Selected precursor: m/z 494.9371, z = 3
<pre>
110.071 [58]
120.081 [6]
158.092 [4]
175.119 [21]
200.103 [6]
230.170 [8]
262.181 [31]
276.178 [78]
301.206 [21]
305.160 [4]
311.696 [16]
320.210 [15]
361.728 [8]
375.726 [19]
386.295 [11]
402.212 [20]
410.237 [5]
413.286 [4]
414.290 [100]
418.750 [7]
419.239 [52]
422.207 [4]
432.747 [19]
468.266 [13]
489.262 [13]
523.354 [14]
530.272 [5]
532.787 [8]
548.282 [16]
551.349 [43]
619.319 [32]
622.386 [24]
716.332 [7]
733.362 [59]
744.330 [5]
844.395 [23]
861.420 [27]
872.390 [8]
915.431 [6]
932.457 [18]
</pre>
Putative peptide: (tmt)-ALHAQNAEPFR
Confidence in the match: confident
Could also be: n/a
Monoisotopic mass: 1481.7942 Da
Precursor mass error: -3.2 ppm
Matched intensity: 90%
Bonds covered: 9 of 10
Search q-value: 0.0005
Source protein: Putative rho1 guanine nucleotide exchange factor (CTHT_0013450, G0S1F9)
Location: 1321-1331
Taxon: Chaetomium thermophilum
Measured neutral mass: 1481.789 Da
Order not shown by the fragments: P9-F10
Matched peaks: y1+ +R (175.12), y3+ +PF (419.24), y4+ +E (548.28), y5+ +A (619.32), y6+ +N (733.36), y7+ +Q (861.42), y8+ +A (932.46), b1+ +(tmt)-A (301.21), b2+ +L (414.29), b3+ +H (551.35), b3++ (276.18), b4+ +A (622.39), b4++ (311.70), b5++ +Q (375.73), b6++ +N (432.75), b7++ +A (468.27), b8++ +E (532.79), y1-NH3+ (158.09), y2-NH3+ (305.16), y3-NH3+ (402.21), y4-H2O+ (530.27), y6-NH3+ (716.33), y7-NH3+ (844.40), y7-H2O++ (422.21), y8-NH3+ (915.43), a2+ (386.30), a3+ (523.35), precursor-NH3+++ (489.26), int. AQ (200.10), imm. H (110.07), imm. F (120.08), cleaved tag (230.17)

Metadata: Sampled organism(s): Thermochaetoides thermophila. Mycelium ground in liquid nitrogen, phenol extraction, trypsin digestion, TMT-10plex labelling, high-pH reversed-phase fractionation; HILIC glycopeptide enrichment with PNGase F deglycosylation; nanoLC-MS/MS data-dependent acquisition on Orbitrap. Recorded for this sample: strain: CGMCC 3.17990; material: mycelium; medium: CCM medium; time: 3 days growth; temperature: 30, 50 and 55 °C mixed in one TMT set; fraction: 5. The proteins had been digested by trypsin. The peptide ions were fragmented by HCD; the mass spectrometer was Q Exactive Plus.